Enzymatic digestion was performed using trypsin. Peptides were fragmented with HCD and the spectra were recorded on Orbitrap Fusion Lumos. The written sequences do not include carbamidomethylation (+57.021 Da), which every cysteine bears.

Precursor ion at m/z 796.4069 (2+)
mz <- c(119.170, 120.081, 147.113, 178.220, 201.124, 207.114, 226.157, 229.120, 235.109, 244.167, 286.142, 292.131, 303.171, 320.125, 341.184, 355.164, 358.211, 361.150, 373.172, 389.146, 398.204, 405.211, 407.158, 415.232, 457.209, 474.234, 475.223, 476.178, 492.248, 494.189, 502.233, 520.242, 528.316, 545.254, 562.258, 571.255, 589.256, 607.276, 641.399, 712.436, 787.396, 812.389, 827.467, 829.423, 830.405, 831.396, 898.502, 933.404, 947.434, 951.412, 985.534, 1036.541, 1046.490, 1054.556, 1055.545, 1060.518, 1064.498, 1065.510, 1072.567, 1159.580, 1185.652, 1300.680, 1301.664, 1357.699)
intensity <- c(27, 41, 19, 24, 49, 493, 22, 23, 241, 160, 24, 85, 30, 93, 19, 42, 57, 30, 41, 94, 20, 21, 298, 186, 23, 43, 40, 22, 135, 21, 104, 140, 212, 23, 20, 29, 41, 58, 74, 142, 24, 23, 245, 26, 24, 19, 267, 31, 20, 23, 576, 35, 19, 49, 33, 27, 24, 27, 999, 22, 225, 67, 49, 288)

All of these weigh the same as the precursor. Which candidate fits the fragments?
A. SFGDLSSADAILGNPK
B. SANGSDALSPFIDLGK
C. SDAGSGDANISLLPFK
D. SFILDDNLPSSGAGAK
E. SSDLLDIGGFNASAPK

A (SFGDLSSADAILGNPK). b and y ions with a match: 21 for A, 1 for B, 1 for C, 3 for D and 2 for E.

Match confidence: 99%
Annotated peaks: 1072.567 [y11], 985.534 [y10], 207.114 [a2], 407.158 [b4], 1357.699 [y14], 898.502 [y9], 827.467 [y8], 235.109 [b2], 1185.652 [y12], 528.316 [y5], 415.232 [y4], 244.167 [y2], 712.436 [y7], 520.242 [b5], 492.248 [a5], 502.233 [b5-18], 389.146 [b4-18], 320.125 [int. FGD], 292.131 [b3], 641.399 [y6], 1300.680 [y13], 607.276 [b6], 358.211 [y3], 201.124 [int. LS], 1054.556 [y11-18], 120.081 [F immonium], 373.172 [int. GDLS], 1055.545 [y11-17], 933.404 [b10-18], 1065.510 [b11 isotope], 286.142 [int. GDL], 1064.498 [b11], 787.396 [precursor-18^2], 951.412 [b10], 229.120 [int. DL], 226.157 [y2-18], 398.204 [y4-17], 1046.490 [b11-18], 341.184 [y3-17], 147.113 [y1]